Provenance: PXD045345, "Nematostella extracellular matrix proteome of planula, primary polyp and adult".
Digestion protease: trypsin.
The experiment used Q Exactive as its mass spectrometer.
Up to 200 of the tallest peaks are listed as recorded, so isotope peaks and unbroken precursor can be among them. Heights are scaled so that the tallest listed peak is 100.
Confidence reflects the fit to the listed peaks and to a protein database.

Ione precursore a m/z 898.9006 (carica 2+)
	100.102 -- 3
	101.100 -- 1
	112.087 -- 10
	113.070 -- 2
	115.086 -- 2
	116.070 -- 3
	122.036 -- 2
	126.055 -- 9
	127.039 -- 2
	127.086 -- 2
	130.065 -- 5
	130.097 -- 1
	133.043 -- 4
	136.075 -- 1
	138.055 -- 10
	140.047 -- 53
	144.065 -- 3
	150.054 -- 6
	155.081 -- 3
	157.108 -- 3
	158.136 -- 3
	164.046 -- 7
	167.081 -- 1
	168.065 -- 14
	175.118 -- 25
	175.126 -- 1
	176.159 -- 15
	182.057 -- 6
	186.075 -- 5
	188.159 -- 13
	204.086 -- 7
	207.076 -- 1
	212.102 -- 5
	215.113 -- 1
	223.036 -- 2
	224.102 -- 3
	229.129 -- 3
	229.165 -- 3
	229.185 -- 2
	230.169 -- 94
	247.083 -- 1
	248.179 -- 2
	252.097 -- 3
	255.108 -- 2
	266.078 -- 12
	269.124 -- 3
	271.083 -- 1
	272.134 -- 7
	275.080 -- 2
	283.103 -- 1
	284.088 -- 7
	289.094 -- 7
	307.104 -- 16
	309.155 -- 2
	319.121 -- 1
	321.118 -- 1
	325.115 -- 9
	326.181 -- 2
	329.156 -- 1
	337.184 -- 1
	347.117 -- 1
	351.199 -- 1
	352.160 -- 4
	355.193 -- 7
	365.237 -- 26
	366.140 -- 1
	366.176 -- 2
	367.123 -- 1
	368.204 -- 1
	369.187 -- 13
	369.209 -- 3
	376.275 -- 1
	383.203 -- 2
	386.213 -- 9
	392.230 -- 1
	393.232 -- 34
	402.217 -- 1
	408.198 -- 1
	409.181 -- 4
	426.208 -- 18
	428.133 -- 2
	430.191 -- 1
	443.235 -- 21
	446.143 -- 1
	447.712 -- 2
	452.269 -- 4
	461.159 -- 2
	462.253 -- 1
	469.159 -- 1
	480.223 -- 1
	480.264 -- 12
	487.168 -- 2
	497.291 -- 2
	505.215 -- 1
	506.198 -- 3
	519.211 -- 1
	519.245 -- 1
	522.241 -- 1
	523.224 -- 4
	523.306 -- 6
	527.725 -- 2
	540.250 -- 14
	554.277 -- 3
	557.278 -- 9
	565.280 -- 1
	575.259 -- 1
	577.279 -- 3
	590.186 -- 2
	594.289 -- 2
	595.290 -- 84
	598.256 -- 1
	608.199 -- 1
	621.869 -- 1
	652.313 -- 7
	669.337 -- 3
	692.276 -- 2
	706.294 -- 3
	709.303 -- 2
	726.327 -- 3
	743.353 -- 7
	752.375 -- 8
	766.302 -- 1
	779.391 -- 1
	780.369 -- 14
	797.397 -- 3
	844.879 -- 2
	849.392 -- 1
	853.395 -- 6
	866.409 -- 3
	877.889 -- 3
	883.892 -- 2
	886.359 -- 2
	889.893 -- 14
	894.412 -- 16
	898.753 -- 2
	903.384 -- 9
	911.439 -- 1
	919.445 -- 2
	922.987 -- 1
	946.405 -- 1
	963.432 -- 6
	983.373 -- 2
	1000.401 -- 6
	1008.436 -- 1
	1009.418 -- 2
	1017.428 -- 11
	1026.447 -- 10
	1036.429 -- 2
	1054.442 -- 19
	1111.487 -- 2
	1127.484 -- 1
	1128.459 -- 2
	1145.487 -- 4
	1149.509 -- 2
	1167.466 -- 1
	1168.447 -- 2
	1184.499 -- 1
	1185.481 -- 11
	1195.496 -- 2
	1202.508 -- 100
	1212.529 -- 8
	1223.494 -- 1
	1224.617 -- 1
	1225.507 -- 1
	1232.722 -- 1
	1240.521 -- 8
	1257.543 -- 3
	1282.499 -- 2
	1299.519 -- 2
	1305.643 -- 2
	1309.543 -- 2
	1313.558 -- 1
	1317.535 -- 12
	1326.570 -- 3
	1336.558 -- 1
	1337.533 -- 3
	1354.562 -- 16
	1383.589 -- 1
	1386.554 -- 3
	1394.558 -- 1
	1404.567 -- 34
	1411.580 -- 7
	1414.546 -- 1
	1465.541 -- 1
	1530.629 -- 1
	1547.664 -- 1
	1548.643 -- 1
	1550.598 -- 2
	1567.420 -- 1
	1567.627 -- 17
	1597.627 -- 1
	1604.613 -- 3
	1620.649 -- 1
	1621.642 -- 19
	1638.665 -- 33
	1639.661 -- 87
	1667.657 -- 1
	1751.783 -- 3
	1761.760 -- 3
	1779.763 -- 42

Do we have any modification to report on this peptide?
Yes. Reportable: a TMT 6/10/11-plex tag on the N-terminus and carbamidomethylation on C7.

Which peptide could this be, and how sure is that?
{"(tmt)-YSDGQNC(cam)WNGPNR": "high"}

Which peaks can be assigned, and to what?
R-NH3 immonium = 112.087, int. GP-CO = 127.086, C(cam) immonium = 133.043, Y immonium = 136.075, int. GP = 155.081, y1-H2O = 157.108, y1 = 175.118, int. PN = 212.102, whole tag = 230.169, int. NC(cam)-CO = 247.083, int. NGP = 269.124, y2-NH3 = 272.134, int. NC(cam) = 275.080, int. C(cam)W-CO = 319.121, int. C(cam)W = 347.117, a1 = 365.237, y3-H2O = 368.204, y3-NH3 = 369.187, y3 = 386.213, b1 = 393.232, y4-NH3 = 426.208, y4 = 443.235, a2 = 452.269, int. NC(cam)W = 461.159, b2-H2O = 462.253, b2 = 480.264, y5-NH3 = 540.250, y5 = 557.278, b3-H2O = 577.279, b3 = 595.290, b4 = 652.313, y6-NH3 = 726.327, y6 = 743.353, a5 = 752.375, b5 = 780.369, y7-NH3 = 886.359, p-H2O++ = 889.893, b6 = 894.412, y7 = 903.384, y8-NH3 = 1000.401, y8 = 1017.428, a7 = 1026.447, b7-H2O = 1036.429, b7 = 1054.442, y9-NH3 = 1128.459, y9 = 1145.487, y10-NH3 = 1185.481, y10 = 1202.508, a8 = 1212.529, b8-NH3 = 1223.494, b8 = 1240.521, y11-H2O = 1299.519, y11 = 1317.535, a9 = 1326.570, b9-H2O = 1336.558, b9-NH3 = 1337.533, b9 = 1354.562, a10 = 1383.589, y12-H2O = 1386.554, b10-NH3 = 1394.558, y12 = 1404.567, b10 = 1411.580

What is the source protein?
Glucosidase 2 subunit beta (NEMVEDRAFT_v1g245724, A7SJQ2), residues 474 to 486.